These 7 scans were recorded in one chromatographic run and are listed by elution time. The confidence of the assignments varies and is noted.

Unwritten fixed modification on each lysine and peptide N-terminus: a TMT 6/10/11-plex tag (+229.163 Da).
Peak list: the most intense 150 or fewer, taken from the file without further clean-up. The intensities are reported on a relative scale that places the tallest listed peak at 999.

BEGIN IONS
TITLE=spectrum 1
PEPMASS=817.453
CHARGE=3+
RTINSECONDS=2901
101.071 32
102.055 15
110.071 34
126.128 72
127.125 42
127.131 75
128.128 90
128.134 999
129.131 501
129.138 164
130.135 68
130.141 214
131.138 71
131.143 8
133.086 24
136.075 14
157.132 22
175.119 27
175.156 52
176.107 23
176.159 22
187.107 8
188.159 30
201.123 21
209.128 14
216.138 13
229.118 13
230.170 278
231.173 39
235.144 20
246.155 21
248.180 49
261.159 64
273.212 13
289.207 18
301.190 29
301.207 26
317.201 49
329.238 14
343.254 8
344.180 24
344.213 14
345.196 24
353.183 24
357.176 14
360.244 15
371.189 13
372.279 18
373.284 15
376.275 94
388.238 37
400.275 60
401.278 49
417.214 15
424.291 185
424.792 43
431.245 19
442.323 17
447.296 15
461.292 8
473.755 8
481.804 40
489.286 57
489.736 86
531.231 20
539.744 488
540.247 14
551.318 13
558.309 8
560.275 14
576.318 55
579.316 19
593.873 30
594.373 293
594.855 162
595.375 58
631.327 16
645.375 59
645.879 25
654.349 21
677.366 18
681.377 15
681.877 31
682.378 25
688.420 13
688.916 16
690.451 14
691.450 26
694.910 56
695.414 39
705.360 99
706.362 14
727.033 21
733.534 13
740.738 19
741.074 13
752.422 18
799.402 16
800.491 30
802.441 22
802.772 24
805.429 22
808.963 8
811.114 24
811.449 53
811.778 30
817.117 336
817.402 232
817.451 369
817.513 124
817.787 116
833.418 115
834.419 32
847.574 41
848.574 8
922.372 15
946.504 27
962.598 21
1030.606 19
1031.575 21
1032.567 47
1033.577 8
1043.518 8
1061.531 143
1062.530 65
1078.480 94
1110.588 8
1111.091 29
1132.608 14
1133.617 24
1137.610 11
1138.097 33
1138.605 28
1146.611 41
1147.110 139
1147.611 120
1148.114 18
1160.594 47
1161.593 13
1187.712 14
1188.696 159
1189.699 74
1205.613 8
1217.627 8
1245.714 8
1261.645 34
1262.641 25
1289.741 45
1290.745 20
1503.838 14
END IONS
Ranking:
1. SATSEQLDVTPEDNKK with an M+1 precursor (very high)
Share of listed intensity explained: 64% | Bonds covered: 14 of 15 | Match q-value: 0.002 | Protein: SPRY domain-containing protein, putative (PF3D7_1014300, Q8IJQ2) | Neutral mass: 2449.337 Da (M+1 peak)
Peak annotations: 101.071 [Imm-Q]; 102.055 [Imm-E]; 126.128 [tag reporter]; 127.125 [tag reporter]; 127.131 [tag reporter]; 128.128 [tag reporter]; 128.134 [tag reporter]; 129.131 [tag reporter]; 129.138 [tag reporter]; 130.135 [tag reporter]; 130.141 [tag reporter]; 131.138 [tag reporter]; 131.143 [tag reporter]; 230.170 [intact tag]; 231.173 [intact tag isotope]; 289.207 [a1]; 317.201 [b1]; 353.183 [internal EQL-H2O]; 357.176 [internal QLD]; 360.244 [a2]; 371.189 [internal EQL]; 376.275 [y1]; 388.238 [b2]; 424.291 [y3^2+]; 424.792 [y3^2+ isotope]; 461.292 [a3]; 481.804 [y4^2+]; 489.286 [b3]; 558.309 [b4-H2O]; 576.318 [b4]; 594.855 [y6^2+]; 645.375 [y7^2+]; 645.879 [y7^2+ isotope]; 677.366 [a5]; 694.910 [y8^2+]; 695.414 [y8^2+ isotope]; 705.360 [b5]; 706.362 [b5 isotope]; 733.534 [y2]; 752.422 [y9^2+]; 805.429 [a6]; 808.963 [y10^2+]; 811.114 [precursor-H2O^3+]; 811.449 [precursor-H2O^3+ isotope]; 811.778 [precursor-H2O^3+ 2nd isotope]; 817.117 [precursor^3+]; 817.451 [precursor^3+ isotope]; 817.787 [precursor^3+ 2nd isotope]; 833.418 [b6]; 834.419 [b6 isotope]; 847.574 [y3]; 848.574 [y3 isotope]; 946.504 [b7]; 962.598 [y4]; 1043.518 [b8-H2O]; 1061.531 [b8]; 1062.530 [b8 isotope]; 1132.608 [a9]; 1133.617 [a9 isotope]; 1160.594 [b9]; 1161.593 [b9 isotope]; 1188.696 [y6]; 1189.699 [y6 isotope]; 1261.645 [b10]; 1262.641 [b10 isotope]; 1289.741 [y7]; 1290.745 [y7 isotope]; 1503.838 [y9]

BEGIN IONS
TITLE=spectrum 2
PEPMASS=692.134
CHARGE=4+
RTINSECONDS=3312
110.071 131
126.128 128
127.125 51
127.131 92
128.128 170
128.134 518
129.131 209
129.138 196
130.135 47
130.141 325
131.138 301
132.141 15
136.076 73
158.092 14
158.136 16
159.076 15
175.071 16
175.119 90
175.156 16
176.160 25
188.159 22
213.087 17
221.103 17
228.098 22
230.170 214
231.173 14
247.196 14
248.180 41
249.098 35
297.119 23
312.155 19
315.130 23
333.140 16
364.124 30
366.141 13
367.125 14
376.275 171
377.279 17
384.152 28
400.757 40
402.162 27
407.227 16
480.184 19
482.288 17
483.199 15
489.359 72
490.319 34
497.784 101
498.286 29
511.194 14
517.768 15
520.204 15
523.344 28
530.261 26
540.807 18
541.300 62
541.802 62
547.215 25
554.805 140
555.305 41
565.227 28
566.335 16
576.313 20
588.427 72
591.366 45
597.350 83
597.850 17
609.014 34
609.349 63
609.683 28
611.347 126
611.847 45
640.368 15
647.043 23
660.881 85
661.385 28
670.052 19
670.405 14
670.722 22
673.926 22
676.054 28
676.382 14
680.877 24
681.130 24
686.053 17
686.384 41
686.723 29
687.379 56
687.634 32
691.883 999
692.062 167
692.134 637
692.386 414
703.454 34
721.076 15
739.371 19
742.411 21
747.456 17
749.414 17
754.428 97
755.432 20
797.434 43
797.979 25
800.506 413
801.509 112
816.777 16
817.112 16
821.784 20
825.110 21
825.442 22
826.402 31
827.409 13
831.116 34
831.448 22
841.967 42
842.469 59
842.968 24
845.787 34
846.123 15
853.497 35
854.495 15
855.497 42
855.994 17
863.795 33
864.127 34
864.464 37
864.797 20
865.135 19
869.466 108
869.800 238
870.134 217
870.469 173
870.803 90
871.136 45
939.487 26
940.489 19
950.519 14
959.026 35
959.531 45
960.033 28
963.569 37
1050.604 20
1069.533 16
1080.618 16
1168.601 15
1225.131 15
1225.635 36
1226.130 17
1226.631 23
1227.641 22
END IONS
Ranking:
1. SYEKDGTKVEISYGSGTVR with an M+2 precursor (moderate)
Neutral mass: 2764.507 Da (M+2 peak)
Peak annotations: 126.128 [tag reporter]; 127.125 [tag reporter]; 127.131 [tag reporter]; 128.128 [tag reporter]; 128.134 [tag reporter]; 129.131 [tag reporter]; 129.138 [tag reporter]; 130.135 [tag reporter]; 130.141 [tag reporter]; 131.138 [tag reporter]; 132.141 [tag reporter isotope]; 136.076 [Imm-Y]; 158.092 [y1-NH3]; 175.119 [y1]; 230.170 [intact tag]; 231.173 [intact tag isotope]; 541.300 [b5^2+]; 541.802 [b5^2+ isotope]; 576.313 [y6]; 609.014 [b10^3+]; 609.349 [b10^3+ isotope]; 609.683 [b10^3+ 2nd isotope]; 687.379 [precursor-NH3^4+]; 687.634 [precursor-NH3^4+ isotope]; 739.371 [y7]; 826.402 [y8]; 827.409 [y8 isotope]; 841.967 [y14^2+]; 842.469 [y14^2+ isotope]; 842.968 [y14^2+ 2nd isotope]; 939.487 [y9]; 940.489 [y9 isotope]

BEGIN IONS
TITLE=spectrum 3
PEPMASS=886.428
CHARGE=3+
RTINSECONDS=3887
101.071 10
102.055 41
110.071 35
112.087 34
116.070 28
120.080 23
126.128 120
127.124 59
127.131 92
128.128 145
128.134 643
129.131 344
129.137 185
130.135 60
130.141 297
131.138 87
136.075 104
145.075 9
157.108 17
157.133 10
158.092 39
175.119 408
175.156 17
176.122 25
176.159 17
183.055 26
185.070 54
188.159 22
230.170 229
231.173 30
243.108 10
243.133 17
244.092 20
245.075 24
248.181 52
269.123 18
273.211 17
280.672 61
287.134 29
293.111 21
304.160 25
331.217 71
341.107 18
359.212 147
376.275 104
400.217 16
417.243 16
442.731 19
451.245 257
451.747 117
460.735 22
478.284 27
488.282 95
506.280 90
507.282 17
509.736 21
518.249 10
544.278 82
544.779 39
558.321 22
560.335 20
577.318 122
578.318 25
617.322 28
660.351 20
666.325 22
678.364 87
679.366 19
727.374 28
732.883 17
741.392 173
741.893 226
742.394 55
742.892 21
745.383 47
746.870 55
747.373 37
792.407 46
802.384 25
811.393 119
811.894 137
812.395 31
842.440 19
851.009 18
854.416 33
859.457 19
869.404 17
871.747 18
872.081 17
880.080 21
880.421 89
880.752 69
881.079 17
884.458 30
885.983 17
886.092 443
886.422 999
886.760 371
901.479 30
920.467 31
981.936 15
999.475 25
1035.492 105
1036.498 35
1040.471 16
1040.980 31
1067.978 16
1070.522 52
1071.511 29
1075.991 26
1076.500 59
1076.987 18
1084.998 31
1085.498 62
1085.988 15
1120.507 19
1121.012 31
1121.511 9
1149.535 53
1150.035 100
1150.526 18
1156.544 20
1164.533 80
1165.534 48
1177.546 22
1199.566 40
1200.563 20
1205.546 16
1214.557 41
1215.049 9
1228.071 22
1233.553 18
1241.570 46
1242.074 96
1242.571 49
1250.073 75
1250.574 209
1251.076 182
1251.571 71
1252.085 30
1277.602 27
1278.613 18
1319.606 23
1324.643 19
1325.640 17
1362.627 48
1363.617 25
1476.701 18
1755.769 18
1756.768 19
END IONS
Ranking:
1. EFATNQDELYEADRQEALQ[Deamidated]R with an M+1 precursor (high)
Share of listed intensity explained: 78% | Bonds covered: 16 of 19 | Protein: Exportin-1, putative (PF3D7_0302900, O77312) | Neutral mass: 2656.262 Da (M+1 peak)
Peak annotations: 101.071 [Imm-Q]; 102.055 [Imm-E]; 112.087 [Imm-R-NH3]; 120.080 [Imm-F]; 126.128 [tag reporter]; 127.124 [tag reporter]; 127.131 [tag reporter]; 128.128 [tag reporter]; 128.134 [tag reporter]; 129.131 [tag reporter]; 129.137 [tag reporter]; 130.135 [tag reporter]; 130.141 [tag reporter]; 131.138 [tag reporter]; 136.075 [Imm-Y]; 157.108 [y1-H2O]; 158.092 [y1-NH3]; 175.119 [y1]; 176.122 [y1 isotope]; 230.170 [intact tag]; 231.173 [intact tag isotope]; 243.108 [internal NQ]; 243.133 [internal EL]; 244.092 [internal QD]; 245.075 [internal DE]; 287.134 [y2-NH3]; 293.111 [internal YE]; 304.160 [y2]; 331.217 [a1]; 359.212 [b1]; 400.217 [y3-NH3]; 417.243 [y3]; 442.731 [y7-NH3^2+]; 451.245 [y7^2+]; 451.747 [y7^2+ isotope]; 478.284 [a2]; 488.282 [y4]; 506.280 [b2]; 507.282 [b2 isotope]; 544.278 [y9^2+]; 544.779 [y9^2+ isotope]; 577.318 [b3]; 578.318 [b3 isotope]; 617.322 [y5]; 660.351 [b4-H2O]; 678.364 [b4]; 679.366 [b4 isotope]; 727.374 [y6-H2O]; 745.383 [y6]; 746.870 [y12^2+]; 747.373 [y12^2+ isotope]; 792.407 [b5]; 802.384 [y13-H2O^2+]; 811.393 [y13^2+]; 811.894 [y13^2+ isotope]; 812.395 [y13^2+ 2nd isotope]; 880.080 [precursor-H2O^3+]; 880.421 [precursor-NH3^3+]; 880.752 [precursor-NH3^3+ isotope]; 884.458 [y7-NH3]; 886.092 [precursor^3+]; 886.422 [precursor^3+ isotope]; 886.760 [precursor^3+ 2nd isotope]; 901.479 [y7]; 920.467 [b6]; 999.475 [y8-NH3]; 1035.492 [b7]; 1036.498 [b7 isotope]; 1040.471 [y17^2+]; 1040.980 [y17^2+ isotope]; 1070.522 [y9-NH3]; 1075.991 [y18^2+]; 1076.500 [y18^2+ isotope]; 1084.998 [b16^2+]; 1085.498 [b16^2+ isotope]; 1120.507 [b17^2+]; 1121.012 [b17^2+ isotope]; 1121.511 [b17^2+ 2nd isotope]; 1149.535 [y19^2+]; 1150.035 [y19^2+ isotope]; 1164.533 [b8]; 1165.534 [b8 isotope]; 1199.566 [y10-NH3]; 1200.563 [y10-NH3 isotope]; 1241.570 [b19^2+]; 1242.074 [b19^2+ isotope]; 1242.571 [b19^2+ 2nd isotope]; 1362.627 [y11-NH3]

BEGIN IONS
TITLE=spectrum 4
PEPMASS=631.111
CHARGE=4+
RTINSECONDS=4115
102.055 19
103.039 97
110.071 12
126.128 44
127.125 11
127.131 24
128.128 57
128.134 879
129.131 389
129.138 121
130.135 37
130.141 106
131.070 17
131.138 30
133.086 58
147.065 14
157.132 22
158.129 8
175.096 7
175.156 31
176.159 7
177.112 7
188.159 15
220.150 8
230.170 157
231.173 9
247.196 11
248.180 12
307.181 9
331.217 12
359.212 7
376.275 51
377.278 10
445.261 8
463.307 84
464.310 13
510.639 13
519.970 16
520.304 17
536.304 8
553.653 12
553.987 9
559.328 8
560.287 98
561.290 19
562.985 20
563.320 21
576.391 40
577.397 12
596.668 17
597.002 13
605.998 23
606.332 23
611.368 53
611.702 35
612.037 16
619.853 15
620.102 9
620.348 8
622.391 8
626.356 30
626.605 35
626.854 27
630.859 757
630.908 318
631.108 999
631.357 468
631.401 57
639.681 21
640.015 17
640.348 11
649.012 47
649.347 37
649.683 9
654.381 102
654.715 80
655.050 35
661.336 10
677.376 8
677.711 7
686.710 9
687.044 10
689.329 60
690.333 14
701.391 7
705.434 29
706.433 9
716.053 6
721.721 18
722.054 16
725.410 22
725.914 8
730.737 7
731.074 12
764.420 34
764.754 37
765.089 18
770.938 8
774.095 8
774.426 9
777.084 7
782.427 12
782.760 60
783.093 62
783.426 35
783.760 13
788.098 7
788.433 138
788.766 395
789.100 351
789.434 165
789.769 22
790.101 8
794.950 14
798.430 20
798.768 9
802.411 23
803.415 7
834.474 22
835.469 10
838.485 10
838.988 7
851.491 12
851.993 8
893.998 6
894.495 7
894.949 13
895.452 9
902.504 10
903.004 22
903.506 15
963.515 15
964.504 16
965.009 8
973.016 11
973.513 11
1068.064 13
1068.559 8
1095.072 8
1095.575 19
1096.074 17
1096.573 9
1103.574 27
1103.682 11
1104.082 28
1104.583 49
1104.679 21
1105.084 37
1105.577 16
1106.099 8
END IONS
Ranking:
1. TNDEILRKEEEEISK with an M+1 precursor (very high)
Share of listed intensity explained: 67% | Bonds covered: 12 of 14 | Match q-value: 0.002 | Protein: Deubiquitinating enzyme MINDY-3/4 conserved domain-containing protein (PF3D7_0630600, C6KTE1) | Neutral mass: 2520.415 Da (M+1 peak)
Peak annotations: 102.055 [Imm-E]; 126.128 [tag reporter]; 127.125 [tag reporter]; 127.131 [tag reporter]; 128.128 [tag reporter]; 128.134 [tag reporter]; 129.131 [tag reporter]; 129.138 [tag reporter]; 130.135 [tag reporter]; 130.141 [tag reporter]; 131.138 [tag reporter]; 230.170 [intact tag]; 231.173 [intact tag isotope]; 331.217 [b1]; 376.275 [y1]; 377.278 [y1 isotope]; 445.261 [b2]; 463.307 [y2]; 464.310 [y2 isotope]; 519.970 [b9^3+]; 520.304 [b9^3+ isotope]; 536.304 [b7^2+]; 560.287 [b3]; 561.290 [b3 isotope]; 562.985 [b10^3+]; 563.320 [b10^3+ isotope]; 576.391 [y3]; 577.397 [y3 isotope]; 605.998 [b11^3+]; 606.332 [b11^3+ isotope]; 611.368 [y11^3+]; 611.702 [y11^3+ isotope]; 612.037 [y11^3+ 2nd isotope]; 626.356 [precursor-H2O^4+]; 626.605 [precursor-NH3^4+]; 626.854 [precursor-NH3^4+ isotope]; 630.859 [precursor^4+]; 631.108 [precursor^4+ isotope]; 631.357 [precursor^4+ 2nd isotope]; 649.012 [b12^3+]; 649.347 [b12^3+ isotope]; 649.683 [b12^3+ 2nd isotope]; 654.381 [y12^3+]; 654.715 [y12^3+ isotope]; 655.050 [y12^3+ 2nd isotope]; 661.336 [a4]; 686.710 [b13^3+]; 687.044 [b13^3+ isotope]; 689.329 [b4]; 690.333 [b4 isotope]; 705.434 [y4]; 706.433 [y4 isotope]; 725.410 [y8^2+]; 725.914 [y8^2+ isotope]; 730.737 [y14^3+]; 731.074 [y14^3+ isotope]; 770.938 [b9-NH3^2+]; 794.950 [y9-NH3^2+]; 802.411 [b5]; 803.415 [b5 isotope]; 834.474 [y5]; 851.491 [y10-NH3^2+]; 851.993 [y10-NH3^2+ isotope]; 963.515 [y6]; 964.504 [b12-NH3^2+]; 965.009 [b12-NH3^2+ isotope]; 973.016 [b12^2+]; 973.513 [b12^2+ isotope]

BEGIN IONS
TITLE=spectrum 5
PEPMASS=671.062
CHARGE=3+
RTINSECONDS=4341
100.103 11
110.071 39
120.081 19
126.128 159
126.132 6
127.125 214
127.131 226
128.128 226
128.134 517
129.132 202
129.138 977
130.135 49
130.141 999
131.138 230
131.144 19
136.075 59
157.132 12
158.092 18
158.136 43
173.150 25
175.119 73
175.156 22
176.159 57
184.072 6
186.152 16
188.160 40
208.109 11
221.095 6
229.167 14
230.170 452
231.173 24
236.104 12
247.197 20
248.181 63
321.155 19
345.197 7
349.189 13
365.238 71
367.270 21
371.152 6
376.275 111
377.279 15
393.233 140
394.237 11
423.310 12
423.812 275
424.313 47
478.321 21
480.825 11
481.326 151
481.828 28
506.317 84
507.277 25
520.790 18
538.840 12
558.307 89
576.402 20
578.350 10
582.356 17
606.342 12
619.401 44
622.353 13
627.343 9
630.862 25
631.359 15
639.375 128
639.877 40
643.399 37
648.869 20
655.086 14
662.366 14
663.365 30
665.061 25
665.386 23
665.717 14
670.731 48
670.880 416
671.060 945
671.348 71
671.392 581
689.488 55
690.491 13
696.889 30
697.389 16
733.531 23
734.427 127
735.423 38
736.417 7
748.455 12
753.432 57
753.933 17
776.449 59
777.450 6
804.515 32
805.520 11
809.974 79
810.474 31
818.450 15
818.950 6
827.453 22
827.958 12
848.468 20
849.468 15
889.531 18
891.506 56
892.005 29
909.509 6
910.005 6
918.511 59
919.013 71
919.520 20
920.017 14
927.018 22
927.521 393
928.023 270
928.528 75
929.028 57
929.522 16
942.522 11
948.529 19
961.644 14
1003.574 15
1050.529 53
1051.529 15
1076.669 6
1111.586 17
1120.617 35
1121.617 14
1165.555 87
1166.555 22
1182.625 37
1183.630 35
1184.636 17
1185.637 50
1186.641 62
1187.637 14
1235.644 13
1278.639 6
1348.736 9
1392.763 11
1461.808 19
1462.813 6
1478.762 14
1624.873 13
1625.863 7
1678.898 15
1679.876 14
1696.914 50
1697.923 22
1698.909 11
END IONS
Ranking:
1. YLLDNSN[Deamidated]DIKK (very high)
Share of listed intensity explained: 70% | Bonds covered: 10 of 10 | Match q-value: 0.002 | Protein: High molecular weight rhoptry protein 2 (RhopH2, Q8I060) | Neutral mass: 2010.164 Da
Peak annotations: 126.128 [tag reporter]; 126.132 [tag reporter]; 127.125 [tag reporter]; 127.131 [tag reporter]; 128.128 [tag reporter]; 128.134 [tag reporter]; 129.132 [tag reporter]; 129.138 [tag reporter]; 130.135 [tag reporter]; 130.141 [tag reporter]; 131.138 [tag reporter]; 131.144 [tag reporter]; 136.075 [Imm-Y]; 230.170 [intact tag]; 231.173 [intact tag isotope]; 365.238 [a1]; 367.270 [y2^2+]; 376.275 [y1]; 377.279 [y1 isotope]; 393.233 [b1]; 394.237 [b1 isotope]; 423.812 [y3^2+]; 424.313 [y3^2+ isotope]; 478.321 [a2]; 481.326 [y4^2+]; 481.828 [y4^2+ isotope]; 506.317 [b2]; 538.840 [y5^2+]; 582.356 [y6^2+]; 619.401 [b3]; 630.862 [y7-NH3^2+]; 631.359 [y7-NH3^2+ isotope]; 639.375 [y7^2+]; 639.877 [y7^2+ isotope]; 665.061 [precursor-H2O^3+]; 665.386 [precursor-NH3^3+]; 665.717 [precursor-NH3^3+ isotope]; 671.060 [precursor^3+]; 671.392 [precursor^3+ isotope]; 696.889 [y8^2+]; 697.389 [y8^2+ isotope]; 733.531 [y2]; 734.427 [b4]; 753.432 [y9^2+]; 753.933 [y9^2+ isotope]; 809.974 [y10^2+]; 810.474 [y10^2+ isotope]; 818.450 [b10^2+]; 818.950 [b10^2+ isotope]; 848.468 [b5]; 849.468 [b5 isotope]; 961.644 [y4]; 1050.529 [b7]; 1051.529 [b7 isotope]; 1076.669 [y5]; 1165.555 [b8]; 1166.555 [b8 isotope]; 1278.639 [b9]; 1392.763 [y8]

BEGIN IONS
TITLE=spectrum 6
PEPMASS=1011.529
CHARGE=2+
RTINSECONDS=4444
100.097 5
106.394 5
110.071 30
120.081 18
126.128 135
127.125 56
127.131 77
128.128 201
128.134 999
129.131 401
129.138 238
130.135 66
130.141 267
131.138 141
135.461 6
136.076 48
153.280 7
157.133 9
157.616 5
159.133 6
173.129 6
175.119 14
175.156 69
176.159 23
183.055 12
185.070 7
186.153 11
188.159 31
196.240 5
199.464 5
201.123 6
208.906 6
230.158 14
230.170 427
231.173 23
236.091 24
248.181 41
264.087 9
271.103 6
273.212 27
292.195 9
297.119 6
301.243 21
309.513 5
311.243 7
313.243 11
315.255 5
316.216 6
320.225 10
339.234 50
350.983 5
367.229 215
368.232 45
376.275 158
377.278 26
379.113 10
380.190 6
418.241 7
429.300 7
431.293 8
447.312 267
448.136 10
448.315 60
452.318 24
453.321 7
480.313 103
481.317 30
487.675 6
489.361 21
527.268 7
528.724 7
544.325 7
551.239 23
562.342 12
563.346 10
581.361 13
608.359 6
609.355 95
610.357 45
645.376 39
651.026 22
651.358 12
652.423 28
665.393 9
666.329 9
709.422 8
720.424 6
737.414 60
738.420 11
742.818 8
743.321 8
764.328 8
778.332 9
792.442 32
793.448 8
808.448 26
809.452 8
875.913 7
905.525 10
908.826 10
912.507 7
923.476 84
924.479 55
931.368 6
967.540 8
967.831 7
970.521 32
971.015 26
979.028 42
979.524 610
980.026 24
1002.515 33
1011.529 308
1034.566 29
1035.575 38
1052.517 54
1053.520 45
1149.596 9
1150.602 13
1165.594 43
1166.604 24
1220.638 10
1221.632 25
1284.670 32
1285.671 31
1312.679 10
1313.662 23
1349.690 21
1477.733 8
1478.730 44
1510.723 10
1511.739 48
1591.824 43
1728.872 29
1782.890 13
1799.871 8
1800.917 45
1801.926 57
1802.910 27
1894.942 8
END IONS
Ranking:
1. HIEQADELFM[Oxidation]DAK with an M+1 precursor (very high)
Share of listed intensity explained: 80% | Bonds covered: 12 of 12 | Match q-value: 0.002 | Protein: RuvB-like helicase (D6Q1N1) | Neutral mass: 2021.043 Da (M+1 peak)
Peak annotations: 110.071 [Imm-H]; 120.081 [Imm-F]; 126.128 [tag reporter]; 127.125 [tag reporter]; 127.131 [tag reporter]; 128.128 [tag reporter]; 128.134 [tag reporter]; 129.131 [tag reporter]; 129.138 [tag reporter]; 130.135 [tag reporter]; 130.141 [tag reporter]; 131.138 [tag reporter]; 230.170 [intact tag]; 231.173 [intact tag isotope]; 339.234 [a1]; 367.229 [b1]; 368.232 [b1 isotope]; 376.275 [y1]; 377.278 [y1 isotope]; 429.300 [y2-H2O]; 447.312 [y2]; 448.315 [y2 isotope]; 452.318 [a2]; 453.321 [a2 isotope]; 480.313 [b2]; 481.317 [b2 isotope]; 544.325 [y3-H2O]; 562.342 [y3]; 563.346 [y3 isotope]; 581.361 [a3]; 609.355 [b3]; 610.357 [b3 isotope]; 645.376 [y4-CH4SO]; 709.422 [a4]; 737.414 [b4]; 738.420 [b4 isotope]; 792.442 [y5-CH4SO]; 793.448 [y5-CH4SO isotope]; 808.448 [b5]; 809.452 [b5 isotope]; 905.525 [y6-CH4SO]; 923.476 [b6]; 924.479 [b6 isotope]; 979.028 [precursor-CH4SO^2+]; 979.524 [precursor-CH4SO^2+ isotope]; 980.026 [precursor-CH4SO^2+ 2nd isotope]; 1002.515 [precursor-NH3^2+]; 1034.566 [y7-CH4SO]; 1035.575 [y7-CH4SO isotope]; 1052.517 [b7]; 1053.520 [b7 isotope]; 1149.596 [y8-CH4SO]; 1150.602 [y8-CH4SO isotope]; 1165.594 [b8]; 1166.604 [b8 isotope]; 1220.638 [y9-CH4SO]; 1221.632 [y9-CH4SO isotope]; 1284.670 [a9]; 1285.671 [a9 isotope]; 1312.679 [b9]; 1477.733 [y11-CH4SO]; 1478.730 [y11-CH4SO isotope]

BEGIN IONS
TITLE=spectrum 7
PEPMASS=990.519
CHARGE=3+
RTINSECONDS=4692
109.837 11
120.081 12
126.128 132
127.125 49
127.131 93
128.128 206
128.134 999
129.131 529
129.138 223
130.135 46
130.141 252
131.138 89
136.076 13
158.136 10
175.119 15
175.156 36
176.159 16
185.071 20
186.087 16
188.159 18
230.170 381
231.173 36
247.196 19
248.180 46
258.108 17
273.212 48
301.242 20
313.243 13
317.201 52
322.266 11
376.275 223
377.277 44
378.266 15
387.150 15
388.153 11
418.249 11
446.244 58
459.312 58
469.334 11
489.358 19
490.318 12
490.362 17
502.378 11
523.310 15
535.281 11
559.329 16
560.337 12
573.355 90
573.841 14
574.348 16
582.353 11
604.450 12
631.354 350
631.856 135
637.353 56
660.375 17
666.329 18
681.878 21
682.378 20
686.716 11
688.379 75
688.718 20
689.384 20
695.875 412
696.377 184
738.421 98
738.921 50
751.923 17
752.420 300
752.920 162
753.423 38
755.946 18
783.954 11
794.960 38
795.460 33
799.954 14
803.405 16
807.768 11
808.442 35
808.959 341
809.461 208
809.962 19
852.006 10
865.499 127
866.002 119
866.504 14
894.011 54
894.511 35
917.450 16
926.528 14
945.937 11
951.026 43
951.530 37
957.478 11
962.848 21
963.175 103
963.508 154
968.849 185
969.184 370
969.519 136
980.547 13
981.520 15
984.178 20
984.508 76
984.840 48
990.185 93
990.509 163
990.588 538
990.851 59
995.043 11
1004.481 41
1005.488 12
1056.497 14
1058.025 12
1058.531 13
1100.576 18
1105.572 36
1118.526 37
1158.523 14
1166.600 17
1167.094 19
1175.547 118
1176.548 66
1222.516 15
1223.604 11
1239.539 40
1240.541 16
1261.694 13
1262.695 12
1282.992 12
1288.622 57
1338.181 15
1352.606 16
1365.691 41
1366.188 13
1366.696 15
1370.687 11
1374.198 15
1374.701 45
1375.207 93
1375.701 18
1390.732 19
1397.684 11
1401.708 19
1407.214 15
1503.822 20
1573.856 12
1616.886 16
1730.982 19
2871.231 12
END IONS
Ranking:
1. SELTKEDEILLGNSNDDNM[Oxidation]K with an M+1 precursor (very high)
Share of listed intensity explained: 76% | Bonds covered: 15 of 19 | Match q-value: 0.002 | Protein: Uncharacterized protein (PF3D7_0706500, C0H4L6) | Neutral mass: 2968.535 Da (M+1 peak)
Peak annotations: 126.128 [tag reporter]; 127.125 [tag reporter]; 127.131 [tag reporter]; 128.128 [tag reporter]; 128.134 [tag reporter]; 129.131 [tag reporter]; 129.138 [tag reporter]; 130.135 [tag reporter]; 130.141 [tag reporter]; 131.138 [tag reporter]; 230.170 [intact tag]; 231.173 [intact tag isotope]; 317.201 [b1]; 376.275 [y1]; 377.277 [y1 isotope]; 418.249 [a2]; 446.244 [b2]; 459.312 [y2-CH4SO]; 523.310 [y2]; 559.329 [b3]; 560.337 [b3 isotope]; 573.355 [y3-CH4SO]; 573.841 [b6^2+]; 631.354 [b7^2+]; 631.856 [b7^2+ isotope]; 637.353 [y3]; 660.375 [b4]; 688.379 [y4-CH4SO]; 689.384 [y4-CH4SO isotope]; 695.875 [b8^2+]; 696.377 [b8^2+ isotope]; 752.420 [b9^2+]; 752.920 [b9^2+ isotope]; 753.423 [b9^2+ 2nd isotope]; 799.954 [b10-H2O^2+]; 803.405 [y5-CH4SO]; 808.959 [b10^2+]; 809.461 [b10^2+ isotope]; 809.962 [b10^2+ 2nd isotope]; 865.499 [b11^2+]; 866.002 [b11^2+ isotope]; 866.504 [b11^2+ 2nd isotope]; 894.011 [b12^2+]; 894.511 [b12^2+ isotope]; 917.450 [y6-CH4SO]; 951.026 [b13^2+]; 951.530 [b13^2+ isotope]; 968.849 [precursor-CH4SO^3+]; 969.184 [precursor-CH4SO^3+ isotope]; 969.519 [precursor-CH4SO^3+ 2nd isotope]; 984.178 [precursor-H2O^3+]; 984.508 [precursor-NH3^3+]; 984.840 [precursor-NH3^3+ isotope]; 990.185 [precursor^3+]; 1004.481 [y7-CH4SO]; 1005.488 [y7-CH4SO isotope]; 1100.576 [b16-NH3^2+]; 1118.526 [y8-CH4SO]; 1166.600 [b17^2+]; 1167.094 [b17^2+ isotope]; 1175.547 [y9-CH4SO]; 1176.548 [y9-CH4SO isotope]; 1222.516 [y9-NH3]; 1239.539 [y9]; 1240.541 [y9 isotope]; 1261.694 [b7]; 1262.695 [b7 isotope]; 1288.622 [b19-NH3^2+]; 1390.732 [b8]; 1401.708 [y11-CH4SO]; 1503.822 [b9]

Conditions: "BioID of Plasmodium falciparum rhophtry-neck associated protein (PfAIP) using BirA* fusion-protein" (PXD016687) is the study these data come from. The sample under study is from Plasmodium falciparum. The study characterises the rhoptry protein ARO and its interacting protein AIP in Plasmodium falciparum and their role in red blood cell invasion. Proximity biotinylation (DiQ-BioID) was used: parasites expressing PfAIP-2xFKBP-GFP and a mCherry-FRB-BirA* ligase were split into rapalog-treated and untreated cultures, biotinylated proteins were enriched and compared by TMT labelling. Sample details: material: schizont-infected erythrocytes; genotype: PfAIP-2xFKBP-GFP with mCherry-FRB-BirA* ligase; extract: streptavidin enrichment of biotinylated proteins; method: TMT labelling, nanoLC-MS/MS Q Exactive Plus, positive DDA; mixed samples: rapalog-treated and untreated. The proteins were cleaved with trypsin.